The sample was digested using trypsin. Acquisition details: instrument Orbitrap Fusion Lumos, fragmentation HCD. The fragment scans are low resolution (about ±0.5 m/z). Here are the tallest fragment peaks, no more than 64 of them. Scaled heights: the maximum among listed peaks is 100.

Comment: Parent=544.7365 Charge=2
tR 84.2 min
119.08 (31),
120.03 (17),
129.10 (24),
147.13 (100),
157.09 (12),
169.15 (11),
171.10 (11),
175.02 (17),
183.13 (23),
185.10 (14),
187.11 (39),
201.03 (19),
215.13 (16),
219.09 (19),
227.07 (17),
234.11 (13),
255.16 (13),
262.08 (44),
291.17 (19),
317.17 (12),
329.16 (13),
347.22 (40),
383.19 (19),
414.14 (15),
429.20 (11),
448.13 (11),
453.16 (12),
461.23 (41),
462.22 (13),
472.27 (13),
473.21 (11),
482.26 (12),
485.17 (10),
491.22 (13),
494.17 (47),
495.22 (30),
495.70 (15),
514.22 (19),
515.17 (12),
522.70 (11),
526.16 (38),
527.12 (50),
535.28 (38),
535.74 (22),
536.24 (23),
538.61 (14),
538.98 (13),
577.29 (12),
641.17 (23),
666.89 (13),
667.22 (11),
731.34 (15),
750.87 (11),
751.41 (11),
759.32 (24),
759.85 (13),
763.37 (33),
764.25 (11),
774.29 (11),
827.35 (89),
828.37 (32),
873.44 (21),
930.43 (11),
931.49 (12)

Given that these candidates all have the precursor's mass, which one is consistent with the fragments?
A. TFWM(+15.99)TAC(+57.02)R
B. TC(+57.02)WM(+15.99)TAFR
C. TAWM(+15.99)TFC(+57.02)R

B
Count the b and y ions that match: 2 for A, 7 for B and 3 for C.

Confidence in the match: 95%
Interpreted peaks: 175.02 y1; 494.17 y4; 641.17 y5; 827.35 y6; 414.14 y6(2+); 262.08 b2; 448.13 b3; 157.09 y1-H2O; 234.11 a2; 535.28 parent-H2O(2+); 828.37 y6 isotope